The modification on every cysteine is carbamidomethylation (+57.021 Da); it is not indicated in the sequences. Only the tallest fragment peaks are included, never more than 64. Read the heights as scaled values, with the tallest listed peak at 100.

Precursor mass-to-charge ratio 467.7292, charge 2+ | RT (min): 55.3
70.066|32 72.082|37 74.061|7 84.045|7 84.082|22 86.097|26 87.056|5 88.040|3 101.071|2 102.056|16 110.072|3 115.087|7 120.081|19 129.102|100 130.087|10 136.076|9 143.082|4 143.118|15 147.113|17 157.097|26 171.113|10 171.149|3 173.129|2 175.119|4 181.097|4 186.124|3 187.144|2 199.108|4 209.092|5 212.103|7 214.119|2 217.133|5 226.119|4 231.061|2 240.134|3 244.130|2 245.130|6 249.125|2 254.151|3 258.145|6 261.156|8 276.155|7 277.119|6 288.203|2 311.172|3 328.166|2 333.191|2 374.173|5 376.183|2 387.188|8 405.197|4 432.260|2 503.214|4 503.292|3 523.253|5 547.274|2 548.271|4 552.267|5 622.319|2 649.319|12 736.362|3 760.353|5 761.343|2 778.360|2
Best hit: GVEPFEEK (prob. 0.99)
Mods: none | Theoretical neutral mass: 933.4444 Da | Precursor error: -0.6 ppm | Intensity explained: 66% | Cleavages seen: 6 of 7 | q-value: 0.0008 | Observed mass: 933.444 Da
Interpreted peaks: 129.102 a2 | 72.082 imm. V | 70.066 imm. P | 157.097 b2 | 84.082 imm. K-NH3 | 120.081 imm. F | 147.113 y1 | 102.056 imm. E | 649.319 y5 | 130.087 y1-NH3 | 387.188 y3-H2O | 84.045 imm. E-H2O | 276.155 y2 | 258.145 a3 | 245.130 int PF | 277.119 int FE | 374.173 int EPF | 552.267 y4 | 217.133 int PF-CO | 760.353 y6-H2O | 405.197 y3 | 503.214 int EPFE | 778.360 y6 | 249.125 int FE-CO

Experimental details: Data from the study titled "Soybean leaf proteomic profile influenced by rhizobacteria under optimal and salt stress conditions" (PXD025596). This one is from Glycine max. Conditions of this sample: material: leaf; setting: growth chamber, vermiculite; time: 28 days after planting. Proteins were digested with trypsin. Acquisition instrument: Q Exactive HF.